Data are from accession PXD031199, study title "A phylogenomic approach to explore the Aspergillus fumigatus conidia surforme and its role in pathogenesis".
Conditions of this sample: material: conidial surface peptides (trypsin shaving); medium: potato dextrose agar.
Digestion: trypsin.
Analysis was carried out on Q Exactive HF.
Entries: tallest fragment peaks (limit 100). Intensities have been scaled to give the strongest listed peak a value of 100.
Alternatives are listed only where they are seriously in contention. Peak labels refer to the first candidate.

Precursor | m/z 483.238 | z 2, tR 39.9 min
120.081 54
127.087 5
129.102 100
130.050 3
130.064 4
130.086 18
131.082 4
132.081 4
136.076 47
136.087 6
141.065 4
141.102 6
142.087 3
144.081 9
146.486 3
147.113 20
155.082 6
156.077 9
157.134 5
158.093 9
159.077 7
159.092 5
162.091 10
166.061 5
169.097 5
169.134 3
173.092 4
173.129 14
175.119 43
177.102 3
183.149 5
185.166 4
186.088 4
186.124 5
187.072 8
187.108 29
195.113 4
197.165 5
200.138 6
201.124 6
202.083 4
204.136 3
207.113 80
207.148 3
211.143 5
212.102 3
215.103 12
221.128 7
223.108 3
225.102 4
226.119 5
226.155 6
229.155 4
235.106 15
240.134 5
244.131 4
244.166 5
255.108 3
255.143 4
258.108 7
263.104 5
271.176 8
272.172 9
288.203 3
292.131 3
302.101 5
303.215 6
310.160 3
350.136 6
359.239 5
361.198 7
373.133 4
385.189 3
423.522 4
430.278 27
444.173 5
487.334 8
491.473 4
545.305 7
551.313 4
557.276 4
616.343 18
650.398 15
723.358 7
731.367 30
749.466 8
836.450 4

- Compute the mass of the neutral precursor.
  964.461 Da, obtained as 2 × (m/z − 1.00728).

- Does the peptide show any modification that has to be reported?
  None to report.

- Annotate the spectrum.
  175.119 y(1), 288.203 y(2), 359.239 y(3), 430.278 y(4), 545.305 y(5), 616.343 y(6), 731.367 y(7), 235.106 b(2), 350.136 b(3), 158.093 y(1)-17, 271.176 y(2)-17, 207.113 a(2), 258.108 int ADA, 302.101 int DAD, 373.133 int DADA, 120.081 imm. F

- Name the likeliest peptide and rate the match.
  * SFDADAAIR (99%)

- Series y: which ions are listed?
  y1, y2, y3, y4, y5, y6 and y7.

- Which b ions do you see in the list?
  b2 and b3.